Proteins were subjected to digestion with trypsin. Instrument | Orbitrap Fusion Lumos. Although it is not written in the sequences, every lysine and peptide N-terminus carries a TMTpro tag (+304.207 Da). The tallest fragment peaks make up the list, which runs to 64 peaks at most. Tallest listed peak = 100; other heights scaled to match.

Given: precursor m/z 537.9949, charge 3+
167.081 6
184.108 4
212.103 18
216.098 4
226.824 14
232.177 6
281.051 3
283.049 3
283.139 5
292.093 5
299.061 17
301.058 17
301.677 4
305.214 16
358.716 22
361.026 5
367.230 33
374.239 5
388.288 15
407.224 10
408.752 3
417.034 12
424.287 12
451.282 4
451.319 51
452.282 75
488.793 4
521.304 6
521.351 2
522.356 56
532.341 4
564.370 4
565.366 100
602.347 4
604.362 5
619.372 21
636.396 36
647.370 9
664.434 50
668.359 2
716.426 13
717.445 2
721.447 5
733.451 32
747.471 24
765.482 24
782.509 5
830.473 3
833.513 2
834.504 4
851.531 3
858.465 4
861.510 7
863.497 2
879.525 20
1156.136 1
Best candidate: FIVTNPNAK 0.99
Modifications: only the fixed ones; Molecular formula: C62[13C]14H124N14[15N]4O19; Precursor mass error: -0.8 ppm; Share of listed intensity explained: 76%; Measured neutral mass: 1610.963 Da; Order not shown by the fragments: none
Labelled peaks: y1 at 451.319, y2 at 522.356, y3 at 636.396, y4 at 733.451, y4 2+ at 367.230, b1 at 452.282, b2 at 565.366, b3 at 664.434, b4 at 765.482, b5 at 879.525, y3-NH3 at 619.372, y4-NH3 at 716.426, y4-NH3 2+ at 358.716, y5-NH3 at 830.473, b4-H2O at 747.471, b5-H2O at 861.510, a1 at 424.287, a5 at 851.531, internal-NP-CO at 184.108, internal-NP at 212.103, internal-TN at 216.098, internal-PNA at 283.139, cleaved tag at 305.214